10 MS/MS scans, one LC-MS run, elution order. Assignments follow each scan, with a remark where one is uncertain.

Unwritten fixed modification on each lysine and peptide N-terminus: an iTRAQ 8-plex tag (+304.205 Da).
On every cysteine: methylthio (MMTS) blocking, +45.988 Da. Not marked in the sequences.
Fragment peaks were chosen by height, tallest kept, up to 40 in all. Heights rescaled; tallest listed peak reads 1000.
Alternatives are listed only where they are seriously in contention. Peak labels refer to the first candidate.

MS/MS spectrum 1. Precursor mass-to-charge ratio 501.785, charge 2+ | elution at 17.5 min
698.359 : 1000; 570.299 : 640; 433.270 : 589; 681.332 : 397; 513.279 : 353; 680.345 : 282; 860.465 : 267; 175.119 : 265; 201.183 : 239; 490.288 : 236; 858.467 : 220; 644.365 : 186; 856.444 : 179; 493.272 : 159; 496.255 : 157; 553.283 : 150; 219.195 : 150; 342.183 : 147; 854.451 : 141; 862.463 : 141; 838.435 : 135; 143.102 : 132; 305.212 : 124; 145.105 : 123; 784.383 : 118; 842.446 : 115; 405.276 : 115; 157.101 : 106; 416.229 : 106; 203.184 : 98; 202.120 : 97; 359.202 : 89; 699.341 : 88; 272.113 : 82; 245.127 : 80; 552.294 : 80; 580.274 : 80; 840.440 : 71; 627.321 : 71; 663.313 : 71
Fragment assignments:
175.119  y1 +R
359.202  y3 +PS
416.229  y4 +G
513.279  y5 +P
570.299  y6 +G
433.270  b1 +Q
490.288  b2 +G
644.365  b4 +PG
245.127  y2-NH3
342.183  y3-NH3
496.255  y5-NH3
552.294  y6-H2O
405.276  a1
493.272  precursor-NH3^2
305.212  whole tag
Proposed sequence: QGPGPSR, probability 99%
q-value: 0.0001 | From protein: Keratin, type I cytoskeletal 19 (KRT19, P08727) | Order not shown by the fragments: P5-S6

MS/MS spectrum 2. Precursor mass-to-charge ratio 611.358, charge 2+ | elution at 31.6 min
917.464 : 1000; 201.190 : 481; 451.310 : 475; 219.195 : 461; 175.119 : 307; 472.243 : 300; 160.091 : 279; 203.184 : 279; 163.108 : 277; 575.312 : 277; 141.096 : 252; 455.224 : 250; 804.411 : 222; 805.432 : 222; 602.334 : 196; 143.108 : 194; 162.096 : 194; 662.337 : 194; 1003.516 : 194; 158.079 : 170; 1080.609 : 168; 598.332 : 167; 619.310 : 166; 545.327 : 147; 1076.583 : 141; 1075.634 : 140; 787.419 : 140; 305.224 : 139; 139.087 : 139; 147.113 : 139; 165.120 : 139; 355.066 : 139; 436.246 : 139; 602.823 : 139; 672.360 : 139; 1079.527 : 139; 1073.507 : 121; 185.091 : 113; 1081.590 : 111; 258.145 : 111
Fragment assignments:
175.119  y1 +R
575.312  y5
804.411  y7 +TQ
Proposed sequence: LTQGETLR, probability 90%
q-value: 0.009 | From protein: Delta(24)-sterol reductase (DHCR24, Q15392) | Order not shown by the fragments: T2-Q3, G4-L7

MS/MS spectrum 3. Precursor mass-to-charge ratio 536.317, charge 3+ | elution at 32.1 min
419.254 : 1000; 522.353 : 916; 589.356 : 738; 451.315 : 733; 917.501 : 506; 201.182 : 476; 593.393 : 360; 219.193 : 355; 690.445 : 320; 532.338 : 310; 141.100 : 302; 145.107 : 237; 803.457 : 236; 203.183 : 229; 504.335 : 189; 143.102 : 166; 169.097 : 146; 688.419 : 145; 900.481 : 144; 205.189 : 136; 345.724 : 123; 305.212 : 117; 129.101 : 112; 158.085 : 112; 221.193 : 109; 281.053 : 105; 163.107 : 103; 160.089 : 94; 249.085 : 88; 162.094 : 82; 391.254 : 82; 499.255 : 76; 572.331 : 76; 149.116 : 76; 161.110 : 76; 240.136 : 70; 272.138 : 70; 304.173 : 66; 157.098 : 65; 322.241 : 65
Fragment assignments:
451.315  y1 +K
522.353  y2 +A
593.393  y3 +A
690.445  y4 +P
345.724  y4^2
419.254  b1 +N
532.338  b2 +I
589.356  b3 +G
688.419  b4 +V
803.457  b5 +D
917.501  b6 +N
572.331  b3-NH3
900.481  b6-NH3
391.254  a1
504.335  a2
129.101  int GV-CO
141.100  int PA-CO
157.098  int GV
169.097  int PA
305.212  whole tag
Proposed sequence: NIGVDNPAAK, probability 99%
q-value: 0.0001 | From protein: T-complex protein 1 subunit beta (CCT2, P78371) | Order not shown by the fragments: none

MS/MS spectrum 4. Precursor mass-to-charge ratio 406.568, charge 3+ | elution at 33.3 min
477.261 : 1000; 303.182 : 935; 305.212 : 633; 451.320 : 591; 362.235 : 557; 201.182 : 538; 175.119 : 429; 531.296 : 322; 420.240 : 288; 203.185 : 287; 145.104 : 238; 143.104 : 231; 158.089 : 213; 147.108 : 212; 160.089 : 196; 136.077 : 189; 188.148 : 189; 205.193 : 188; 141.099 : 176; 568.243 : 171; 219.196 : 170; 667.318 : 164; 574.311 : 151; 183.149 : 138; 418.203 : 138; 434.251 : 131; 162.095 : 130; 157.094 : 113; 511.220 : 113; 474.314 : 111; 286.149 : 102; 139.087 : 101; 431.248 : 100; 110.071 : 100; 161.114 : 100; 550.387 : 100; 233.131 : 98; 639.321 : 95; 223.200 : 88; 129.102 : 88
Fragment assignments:
175.119  y1 +R
303.182  y2 +Q
418.203  y3 +D
531.296  y4 +L
362.235  b1 +G
477.261  b2 +D
574.311  b3 +P
286.149  y2-NH3
305.212  whole tag
Proposed sequence: GDPLLDQR, probability 90%
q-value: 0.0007 | From protein: U5 small nuclear ribonucleoprotein 200 kDa helicase (SNRNP200, O75643) | Order not shown by the fragments: none

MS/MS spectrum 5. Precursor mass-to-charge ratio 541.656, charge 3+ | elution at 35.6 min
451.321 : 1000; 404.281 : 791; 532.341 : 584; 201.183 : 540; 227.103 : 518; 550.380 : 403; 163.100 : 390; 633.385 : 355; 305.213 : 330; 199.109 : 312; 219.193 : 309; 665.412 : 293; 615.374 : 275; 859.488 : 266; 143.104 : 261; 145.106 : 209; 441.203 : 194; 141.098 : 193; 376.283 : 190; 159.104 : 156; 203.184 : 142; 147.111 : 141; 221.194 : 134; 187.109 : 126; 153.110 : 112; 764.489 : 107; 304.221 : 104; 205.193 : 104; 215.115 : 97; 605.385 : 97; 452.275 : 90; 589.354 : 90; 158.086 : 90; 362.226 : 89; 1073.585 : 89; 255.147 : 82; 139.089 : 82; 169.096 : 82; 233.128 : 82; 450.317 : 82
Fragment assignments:
451.321  y1 +K
550.380  y2 +V
665.412  y3 +D
764.489  y4 +V
404.281  b1 +V
532.341  b2 +Q
633.385  b3 +T
859.488  b5 +PE
1073.585  b7 +VD
615.374  b3-H2O
376.283  a1
605.385  a3
199.109  int TP
227.103  int PE
441.203  int PEVD
305.213  whole tag
Proposed sequence: VQTPEVDVK, probability 99%
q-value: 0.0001 | From protein: Neuroblast differentiation-associated protein AHNAK (AHNAK, Q09666) | Order not shown by the fragments: P4-E5

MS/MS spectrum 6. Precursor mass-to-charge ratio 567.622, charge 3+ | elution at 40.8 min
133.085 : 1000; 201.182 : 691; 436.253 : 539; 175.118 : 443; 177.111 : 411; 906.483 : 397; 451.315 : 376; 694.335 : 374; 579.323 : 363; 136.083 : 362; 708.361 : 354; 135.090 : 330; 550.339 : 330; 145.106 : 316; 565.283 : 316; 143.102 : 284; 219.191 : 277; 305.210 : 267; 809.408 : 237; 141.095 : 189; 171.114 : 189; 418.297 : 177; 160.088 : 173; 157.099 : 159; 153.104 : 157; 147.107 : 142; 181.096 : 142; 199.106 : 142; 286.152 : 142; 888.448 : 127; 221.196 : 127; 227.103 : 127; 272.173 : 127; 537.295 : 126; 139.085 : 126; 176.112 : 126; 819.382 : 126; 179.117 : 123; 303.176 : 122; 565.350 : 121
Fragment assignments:
175.118  y1 +R
303.176  y2 +Q
579.323  y4 +YL
708.361  y5 +E
809.408  y6 +T
436.253  b1 +M
694.335  b3 +EE
286.152  y2-NH3
888.448  y7-H2O
537.295  a2
305.210  whole tag
Proposed sequence: MEETPTEYLQR, probability 99%
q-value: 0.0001 | From protein: ATP-binding cassette sub-family F member 1 (ABCF1, Q8NE71) | Order not shown by the fragments: T4-P5, Y8-L9

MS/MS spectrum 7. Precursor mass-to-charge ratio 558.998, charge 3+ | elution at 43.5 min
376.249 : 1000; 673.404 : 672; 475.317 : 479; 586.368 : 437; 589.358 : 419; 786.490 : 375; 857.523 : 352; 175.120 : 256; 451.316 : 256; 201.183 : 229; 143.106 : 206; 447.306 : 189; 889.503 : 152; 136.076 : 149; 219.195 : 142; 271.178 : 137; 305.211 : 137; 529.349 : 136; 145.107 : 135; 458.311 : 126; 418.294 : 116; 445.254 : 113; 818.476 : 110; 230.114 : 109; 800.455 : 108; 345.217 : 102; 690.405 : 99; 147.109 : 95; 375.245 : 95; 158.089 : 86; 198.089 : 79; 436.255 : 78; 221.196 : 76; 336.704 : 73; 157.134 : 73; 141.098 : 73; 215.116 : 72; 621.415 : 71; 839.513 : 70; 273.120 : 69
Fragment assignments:
175.120  y1 +R
458.311  y4 +GIL
529.349  y5 +A
586.368  y6 +G
673.404  y7 +S
786.490  y8 +L
857.523  y9 +A
376.249  b1 +A
475.317  b2 +V
589.358  b3 +N
690.405  b4 +T
818.476  b5 +Q
889.503  b6 +A
271.178  y2-NH3
839.513  y9-H2O
800.455  b5-H2O
230.114  int TQ
273.120  int SGAG
305.211  whole tag
Proposed sequence: AVNTQALSGAGILR, probability 99%
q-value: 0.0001 | From protein: Sorting nexin-2 (SNX2, O60749) | Order not shown by the fragments: G11-L13

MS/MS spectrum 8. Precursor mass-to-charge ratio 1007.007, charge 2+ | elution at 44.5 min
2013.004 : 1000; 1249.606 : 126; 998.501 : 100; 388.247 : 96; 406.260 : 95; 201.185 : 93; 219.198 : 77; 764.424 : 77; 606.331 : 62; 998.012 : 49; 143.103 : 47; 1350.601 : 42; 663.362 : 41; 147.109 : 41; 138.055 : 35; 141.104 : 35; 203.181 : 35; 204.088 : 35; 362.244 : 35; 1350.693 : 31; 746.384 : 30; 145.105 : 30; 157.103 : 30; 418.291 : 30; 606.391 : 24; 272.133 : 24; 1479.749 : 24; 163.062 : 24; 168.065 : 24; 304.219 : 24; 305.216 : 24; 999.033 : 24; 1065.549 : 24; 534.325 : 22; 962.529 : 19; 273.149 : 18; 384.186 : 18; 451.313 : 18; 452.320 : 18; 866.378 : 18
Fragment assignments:
606.331  y5
1249.606  y11
406.260  b1 +T
534.325  b2 +Q
663.362  b3 +E
764.424  b4 +T
272.133  y2-NH3
746.384  b4-H2O
998.012  precursor-H2O^2
998.501  precursor-NH3^2
2013.004  precursor
384.186  int PSAQ
305.216  whole tag
Proposed sequence: TQETPSAQMEGFLNR, probability 90%
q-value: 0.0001 | From protein: Spectrin beta chain, non-erythrocytic 1 (SPTBN1, Q01082) | Order not shown by the fragments: P5-E10, G11-R15

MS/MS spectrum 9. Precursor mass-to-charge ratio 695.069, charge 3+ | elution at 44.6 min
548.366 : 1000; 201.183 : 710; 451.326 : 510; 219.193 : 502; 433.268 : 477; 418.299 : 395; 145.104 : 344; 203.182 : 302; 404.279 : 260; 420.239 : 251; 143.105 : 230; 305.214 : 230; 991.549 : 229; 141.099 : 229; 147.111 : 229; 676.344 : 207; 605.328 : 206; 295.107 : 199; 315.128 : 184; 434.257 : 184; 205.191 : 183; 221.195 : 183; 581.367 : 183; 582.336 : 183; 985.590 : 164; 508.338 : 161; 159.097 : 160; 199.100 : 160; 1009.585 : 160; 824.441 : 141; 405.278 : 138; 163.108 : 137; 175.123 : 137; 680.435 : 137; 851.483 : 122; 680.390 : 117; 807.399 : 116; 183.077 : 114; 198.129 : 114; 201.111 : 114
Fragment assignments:
451.326  y1 +K
548.366  y2 +P
418.299  b1 +I
581.367  b2 +Y
680.435  b3 +V
851.483  b5 +GN
1009.585  b7 +AS
824.441  y13-H2O^2
991.549  b7-H2O
305.214  whole tag
Proposed sequence: IYVGNASVAQDIPK, probability 90%
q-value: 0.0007 | From protein: Dual specificity protein phosphatase 3 (DUSP3, P51452) | Order not shown by the fragments: G4-N5, A6-S7, V8-I12

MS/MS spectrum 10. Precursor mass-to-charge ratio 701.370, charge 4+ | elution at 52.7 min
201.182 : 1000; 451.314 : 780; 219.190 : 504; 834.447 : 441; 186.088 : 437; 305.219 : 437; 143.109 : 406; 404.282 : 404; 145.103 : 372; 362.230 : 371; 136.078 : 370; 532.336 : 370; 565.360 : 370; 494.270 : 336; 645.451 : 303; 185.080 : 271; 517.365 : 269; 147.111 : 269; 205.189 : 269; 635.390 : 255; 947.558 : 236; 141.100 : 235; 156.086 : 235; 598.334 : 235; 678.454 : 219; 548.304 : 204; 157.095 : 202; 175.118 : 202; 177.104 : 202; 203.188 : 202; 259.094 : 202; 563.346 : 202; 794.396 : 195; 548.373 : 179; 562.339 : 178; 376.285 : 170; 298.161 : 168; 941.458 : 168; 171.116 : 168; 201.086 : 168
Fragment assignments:
451.314  y1 +K
565.360  y2 +N
678.454  y3 +I
362.230  b1 +G
532.336  b3 +IG
834.447  b6 +MGN
Proposed sequence: GIGMGNIGPAGM(ox)GMEGIGFGINK, probability 45%; else GIGMGNIGPAGMGM(ox)EGIGFGINK, probability 45%; else anything else, probability 10%
From protein: Heterogeneous nuclear ribonucleoprotein M (HNRNPM, P52272)

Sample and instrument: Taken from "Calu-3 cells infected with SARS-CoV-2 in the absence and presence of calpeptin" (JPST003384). Species: Homo sapiens. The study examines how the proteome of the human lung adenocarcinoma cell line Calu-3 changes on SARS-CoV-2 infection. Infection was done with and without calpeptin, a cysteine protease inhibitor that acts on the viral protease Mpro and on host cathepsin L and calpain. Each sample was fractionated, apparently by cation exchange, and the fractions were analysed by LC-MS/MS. Experimental condition: strain: Calu-3; material: cells. Peptides were produced with trypsin as the protease. Acquisition instrument: TripleTOF 5600.